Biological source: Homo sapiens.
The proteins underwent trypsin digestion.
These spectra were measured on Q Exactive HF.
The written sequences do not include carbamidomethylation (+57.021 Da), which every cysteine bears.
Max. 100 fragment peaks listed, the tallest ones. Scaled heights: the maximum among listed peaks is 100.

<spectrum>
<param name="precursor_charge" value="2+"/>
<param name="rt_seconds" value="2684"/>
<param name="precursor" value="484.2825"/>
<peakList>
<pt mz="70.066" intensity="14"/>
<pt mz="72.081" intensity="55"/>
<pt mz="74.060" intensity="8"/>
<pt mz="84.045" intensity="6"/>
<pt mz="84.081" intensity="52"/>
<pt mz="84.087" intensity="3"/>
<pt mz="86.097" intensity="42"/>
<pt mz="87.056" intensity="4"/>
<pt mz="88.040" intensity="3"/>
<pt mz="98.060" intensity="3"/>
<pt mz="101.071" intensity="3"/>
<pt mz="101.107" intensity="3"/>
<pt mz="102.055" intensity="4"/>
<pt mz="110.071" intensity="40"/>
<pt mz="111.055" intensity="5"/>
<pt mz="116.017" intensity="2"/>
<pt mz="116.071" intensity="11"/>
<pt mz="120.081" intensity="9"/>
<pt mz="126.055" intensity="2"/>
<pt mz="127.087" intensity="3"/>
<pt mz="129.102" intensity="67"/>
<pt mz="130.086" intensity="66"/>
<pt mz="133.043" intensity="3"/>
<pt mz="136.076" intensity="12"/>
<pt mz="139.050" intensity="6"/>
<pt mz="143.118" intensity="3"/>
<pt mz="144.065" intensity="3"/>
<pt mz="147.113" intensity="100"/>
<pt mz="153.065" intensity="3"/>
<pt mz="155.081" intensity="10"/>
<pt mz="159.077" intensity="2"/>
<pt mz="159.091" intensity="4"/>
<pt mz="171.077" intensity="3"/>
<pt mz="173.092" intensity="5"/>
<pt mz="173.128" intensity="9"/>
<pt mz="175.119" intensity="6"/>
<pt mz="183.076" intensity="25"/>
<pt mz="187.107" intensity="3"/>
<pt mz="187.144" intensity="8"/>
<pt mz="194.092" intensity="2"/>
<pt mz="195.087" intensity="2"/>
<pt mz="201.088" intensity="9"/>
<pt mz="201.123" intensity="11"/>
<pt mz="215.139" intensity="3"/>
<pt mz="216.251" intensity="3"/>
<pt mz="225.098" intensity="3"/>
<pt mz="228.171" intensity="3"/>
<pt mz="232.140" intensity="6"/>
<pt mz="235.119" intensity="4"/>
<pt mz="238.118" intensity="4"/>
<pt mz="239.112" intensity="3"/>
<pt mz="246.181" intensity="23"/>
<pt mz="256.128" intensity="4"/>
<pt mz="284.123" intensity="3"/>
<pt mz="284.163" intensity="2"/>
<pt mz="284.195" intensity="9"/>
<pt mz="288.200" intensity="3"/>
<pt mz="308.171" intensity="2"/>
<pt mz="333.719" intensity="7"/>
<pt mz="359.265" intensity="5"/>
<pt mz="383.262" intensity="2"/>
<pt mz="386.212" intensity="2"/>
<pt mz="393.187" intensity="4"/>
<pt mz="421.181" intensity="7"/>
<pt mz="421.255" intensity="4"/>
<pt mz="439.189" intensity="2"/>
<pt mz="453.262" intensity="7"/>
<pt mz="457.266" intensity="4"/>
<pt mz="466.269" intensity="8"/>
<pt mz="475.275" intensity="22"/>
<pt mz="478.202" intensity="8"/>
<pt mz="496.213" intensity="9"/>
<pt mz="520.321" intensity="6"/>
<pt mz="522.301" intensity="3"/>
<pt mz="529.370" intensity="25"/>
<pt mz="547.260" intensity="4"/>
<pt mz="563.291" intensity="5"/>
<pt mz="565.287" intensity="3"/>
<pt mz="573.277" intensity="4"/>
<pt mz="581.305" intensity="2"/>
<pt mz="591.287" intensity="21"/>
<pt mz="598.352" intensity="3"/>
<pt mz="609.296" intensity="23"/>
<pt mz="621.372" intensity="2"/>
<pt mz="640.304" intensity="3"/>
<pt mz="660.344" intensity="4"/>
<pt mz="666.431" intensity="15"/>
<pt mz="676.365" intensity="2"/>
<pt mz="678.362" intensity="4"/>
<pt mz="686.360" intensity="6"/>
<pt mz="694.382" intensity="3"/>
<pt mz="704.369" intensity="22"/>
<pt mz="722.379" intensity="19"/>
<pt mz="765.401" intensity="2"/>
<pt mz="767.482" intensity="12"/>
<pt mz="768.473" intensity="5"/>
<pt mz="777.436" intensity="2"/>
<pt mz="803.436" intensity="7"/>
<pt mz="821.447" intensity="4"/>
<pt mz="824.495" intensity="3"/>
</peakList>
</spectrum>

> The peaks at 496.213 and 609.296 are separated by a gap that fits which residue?
The gap amounts to 113.083; the matching residue is leucine or isoleucine (L/I) at residue mass 113.084.

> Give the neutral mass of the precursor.
966.550 Da, obtained as 2 × (m/z − 1.00728).

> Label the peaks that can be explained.
y1 = 147.113, y1-H2O = 129.102, y1-NH3 = 130.086, V immonium = 72.081, K-NH3 immonium = 84.081, L/I immonium = 86.097, H immonium = 110.071, b2-H2O = 183.076, y5 = 529.370, y2 = 246.181, b6 = 609.296, prec-H2O^2 = 475.275, b7-H2O = 704.369, b6-H2O = 591.287, b7 = 722.379, y6 = 666.431, y7 = 767.482, a1 = 116.071, GLL internal = 284.195, b5 = 496.213, b2 = 201.088, T immonium = 74.060, b5-H2O = 478.202, y6^2 = 333.719, b8-H2O = 803.436, b4-H2O = 421.181, a2 = 173.092, y3 = 359.265, HGLL internal = 421.255, b8 = 821.447, y2-H2O = 228.171, b1 = 144.065, b3-H2O = 284.123, K immonium = 101.107, y8 = 824.495, a7 = 694.382, TH internal = 239.112, GT internal = 159.077, a6 = 581.305, HGL internal = 308.171, HG internal = 195.087, b4 = 439.189, GLLV internal = 383.262

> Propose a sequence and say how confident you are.
- (ac)-TGTHGLLVK	90%

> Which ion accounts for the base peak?
The peak at m/z 147.113 belongs to y1, i.e. the last residue (K), charge 1+.

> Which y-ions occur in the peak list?
y1, y2, y3, y5, y6, y7 and y8.

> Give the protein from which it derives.
Alpha-2-macroglobulin (A2M, P01023), residues 508 to 516.

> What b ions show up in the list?
b1, b2, b4, b5, b6, b7 and b8.